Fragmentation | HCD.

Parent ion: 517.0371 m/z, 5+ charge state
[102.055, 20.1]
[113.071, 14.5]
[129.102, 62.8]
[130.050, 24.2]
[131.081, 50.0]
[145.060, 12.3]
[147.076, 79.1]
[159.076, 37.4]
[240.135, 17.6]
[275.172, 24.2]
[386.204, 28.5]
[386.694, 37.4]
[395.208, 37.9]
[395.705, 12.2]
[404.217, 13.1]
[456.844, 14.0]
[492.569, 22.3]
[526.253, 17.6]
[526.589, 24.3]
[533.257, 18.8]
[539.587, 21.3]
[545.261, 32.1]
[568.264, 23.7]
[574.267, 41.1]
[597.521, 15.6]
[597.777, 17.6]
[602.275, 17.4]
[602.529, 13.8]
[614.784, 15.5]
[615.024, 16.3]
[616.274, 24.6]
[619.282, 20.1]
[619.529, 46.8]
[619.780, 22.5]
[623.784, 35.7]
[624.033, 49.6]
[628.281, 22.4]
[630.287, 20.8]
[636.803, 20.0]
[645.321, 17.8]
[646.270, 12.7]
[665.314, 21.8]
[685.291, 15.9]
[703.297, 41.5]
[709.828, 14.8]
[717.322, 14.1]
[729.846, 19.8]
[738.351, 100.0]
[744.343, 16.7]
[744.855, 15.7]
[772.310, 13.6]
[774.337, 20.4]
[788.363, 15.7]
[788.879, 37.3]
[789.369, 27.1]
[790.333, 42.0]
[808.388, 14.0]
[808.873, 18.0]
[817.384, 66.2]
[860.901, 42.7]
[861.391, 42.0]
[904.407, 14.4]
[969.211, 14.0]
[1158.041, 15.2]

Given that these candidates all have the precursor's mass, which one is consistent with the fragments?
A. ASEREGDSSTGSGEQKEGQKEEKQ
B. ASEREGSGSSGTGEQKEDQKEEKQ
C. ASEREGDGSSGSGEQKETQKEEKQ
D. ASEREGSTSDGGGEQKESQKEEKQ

Answer B: ASEREGSGSSGTGEQKEDQKEEKQ.

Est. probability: 99%
Annotated peaks: {"147.076": "y1 +Q", "275.172": "y2 +K", "404.217": "y3 +E", "533.257": "y4 +E", "395.208": "y6^2 +QK", "645.321": "y10^2", "738.351": "y12^2 +GE", "492.569": "y12^3", "788.879": "y13^2 +T", "526.253": "y13^3", "817.384": "y14^2 +G", "545.261": "y14^3", "860.901": "y15^2 +S", "574.267": "y15^3", "904.407": "y16^2 +S", "159.076": "b2 +AS", "630.287": "b6", "717.322": "b7 +S", "774.337": "b8 +G", "130.050": "y1-NH3", "386.204": "y3-H2O", "386.694": "y6-NH3^2", "636.803": "y10-NH3^2", "729.846": "y12-NH3^2", "808.388": "y14-H2O^2", "808.873": "y14-NH3^2", "131.081": "a2", "145.060": "int. GS", "102.055": "E immonium", "526.589": "y13^3 M+1"}